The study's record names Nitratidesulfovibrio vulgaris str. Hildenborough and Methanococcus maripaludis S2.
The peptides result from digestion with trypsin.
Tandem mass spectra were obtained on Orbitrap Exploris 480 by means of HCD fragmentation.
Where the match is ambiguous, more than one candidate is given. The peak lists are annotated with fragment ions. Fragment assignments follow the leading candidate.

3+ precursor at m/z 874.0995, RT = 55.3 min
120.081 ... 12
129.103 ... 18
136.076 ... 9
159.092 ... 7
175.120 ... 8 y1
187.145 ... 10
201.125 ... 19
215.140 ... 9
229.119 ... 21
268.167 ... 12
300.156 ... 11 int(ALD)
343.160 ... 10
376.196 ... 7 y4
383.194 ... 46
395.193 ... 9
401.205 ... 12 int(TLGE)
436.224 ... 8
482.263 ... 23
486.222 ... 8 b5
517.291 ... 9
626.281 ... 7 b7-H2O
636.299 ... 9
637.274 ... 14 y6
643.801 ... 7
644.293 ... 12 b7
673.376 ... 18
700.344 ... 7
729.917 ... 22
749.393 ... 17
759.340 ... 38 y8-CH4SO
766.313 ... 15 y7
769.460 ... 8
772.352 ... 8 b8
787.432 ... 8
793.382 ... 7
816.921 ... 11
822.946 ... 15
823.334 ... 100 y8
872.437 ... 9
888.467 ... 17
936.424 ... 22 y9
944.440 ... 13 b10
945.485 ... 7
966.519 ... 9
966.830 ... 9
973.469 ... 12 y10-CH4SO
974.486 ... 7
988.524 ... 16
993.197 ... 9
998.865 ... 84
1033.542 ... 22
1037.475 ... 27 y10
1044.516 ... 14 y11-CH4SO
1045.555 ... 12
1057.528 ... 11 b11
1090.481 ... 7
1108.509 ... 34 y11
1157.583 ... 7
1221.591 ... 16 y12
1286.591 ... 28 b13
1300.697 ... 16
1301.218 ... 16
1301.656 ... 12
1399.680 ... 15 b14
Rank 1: GALDESAQTAINDIIATLGENM(+15.99)GSGR [99%]
Precursor error: +12.2 ppm
Intensity explained: 41%
Cleavages seen: 15 of 25
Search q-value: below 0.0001
Organism: Nitratidesulfovibrio vulgaris
Order not shown by the fragments: G1-E5, S6-A7, T9-A10, N12-D13, N21-M22, G23-G25